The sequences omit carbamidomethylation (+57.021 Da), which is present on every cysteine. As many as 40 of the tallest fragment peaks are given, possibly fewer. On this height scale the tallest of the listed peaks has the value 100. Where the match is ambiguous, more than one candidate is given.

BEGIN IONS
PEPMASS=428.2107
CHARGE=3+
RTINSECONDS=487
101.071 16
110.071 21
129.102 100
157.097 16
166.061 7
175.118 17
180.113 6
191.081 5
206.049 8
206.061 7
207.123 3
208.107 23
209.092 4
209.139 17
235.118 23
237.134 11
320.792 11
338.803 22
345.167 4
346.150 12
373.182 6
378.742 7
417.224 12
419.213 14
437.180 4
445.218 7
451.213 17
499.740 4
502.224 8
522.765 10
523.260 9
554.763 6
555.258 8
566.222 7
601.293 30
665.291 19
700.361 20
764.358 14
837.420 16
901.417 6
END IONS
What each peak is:
175.12 y1 +R
437.18 y3 +M(+15.99)D
566.22 y4 +E
665.29 y5 +V
764.36 y6 +V
901.42 y7 +H
451.21 y7++
499.74 y8++ +P
157.10 b2 +GV
554.76 b10++
373.18 y3-CH4SO
502.22 y4-CH4SO
601.29 y5-CH4SO
700.36 y6-CH4SO
837.42 y7-CH4SO
419.21 y7-CH4SO++
555.26 y9-NH3++
129.10 a2
207.12 internal PH-CO
209.14 internal HV-CO
235.12 internal PH
237.13 internal HV
101.07 imm(Q)
110.07 imm(H)
Suggested sequence: GVQPHVVEM(+15.99)DR
Confidence: 0.99
Modifications: oxidation on M9; Formula: C53H87N17O18S; Share of listed intensity explained: 73%; From protein: LIM zinc-binding domain-containing Nebulette (Nebl, Q9DC07); Neutral mass: 1281.610 Da

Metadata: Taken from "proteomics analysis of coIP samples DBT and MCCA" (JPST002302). Sample: Mus musculus. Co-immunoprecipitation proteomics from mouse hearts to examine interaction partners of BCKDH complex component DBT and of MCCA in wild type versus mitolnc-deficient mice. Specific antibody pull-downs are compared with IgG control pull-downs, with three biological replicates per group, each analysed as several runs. Experimental condition: genotype: wild type; treatment: IgG control pull-down. Cleavage enzyme: trypsin. Acquisition details: instrument Q Exactive, fragmentation HCD.